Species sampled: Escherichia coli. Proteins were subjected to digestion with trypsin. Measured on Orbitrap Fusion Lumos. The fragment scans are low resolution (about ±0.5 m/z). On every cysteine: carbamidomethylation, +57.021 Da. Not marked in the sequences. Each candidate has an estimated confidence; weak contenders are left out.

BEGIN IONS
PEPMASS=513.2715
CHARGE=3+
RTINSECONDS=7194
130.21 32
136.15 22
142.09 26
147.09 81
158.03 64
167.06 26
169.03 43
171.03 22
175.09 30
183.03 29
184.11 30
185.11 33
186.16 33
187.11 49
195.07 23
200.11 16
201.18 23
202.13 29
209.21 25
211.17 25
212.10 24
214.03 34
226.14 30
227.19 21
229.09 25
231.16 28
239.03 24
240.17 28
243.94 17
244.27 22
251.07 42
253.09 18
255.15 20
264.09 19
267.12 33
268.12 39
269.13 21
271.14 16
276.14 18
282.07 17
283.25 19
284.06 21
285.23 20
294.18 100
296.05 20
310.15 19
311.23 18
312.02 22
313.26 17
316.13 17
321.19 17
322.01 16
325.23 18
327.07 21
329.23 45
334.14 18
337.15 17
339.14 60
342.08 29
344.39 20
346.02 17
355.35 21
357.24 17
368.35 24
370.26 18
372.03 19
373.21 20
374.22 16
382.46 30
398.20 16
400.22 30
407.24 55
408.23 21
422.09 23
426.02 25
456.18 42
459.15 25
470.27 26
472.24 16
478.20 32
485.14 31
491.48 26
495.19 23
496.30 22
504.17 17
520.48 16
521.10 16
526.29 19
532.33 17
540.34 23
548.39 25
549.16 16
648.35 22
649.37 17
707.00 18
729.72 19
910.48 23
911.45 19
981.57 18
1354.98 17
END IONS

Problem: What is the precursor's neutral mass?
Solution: The m/z less the proton mass (1.00728), all multiplied by 3, is 1536.793 Da.

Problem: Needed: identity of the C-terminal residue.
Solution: K, lysine.

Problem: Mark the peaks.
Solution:
y1 +K 147.09
y2 +F 294.18
y3 +L 407.24
y4 +L 520.48
y5 +K 648.35
y6(2+) +D 382.46
y7 +F 910.48
y7(2+) 456.18
y8 +A 981.57
y8(2+) 491.48
y9(2+) +N 548.39
b2 +NN 229.09
y2-H2O 276.14
b3-NH3 327.07
a2 201.18
a3 316.13
y3 M+1 408.23

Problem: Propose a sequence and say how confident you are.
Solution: NNDVNAFDKLLFK
Confidence in the match: confident, 99%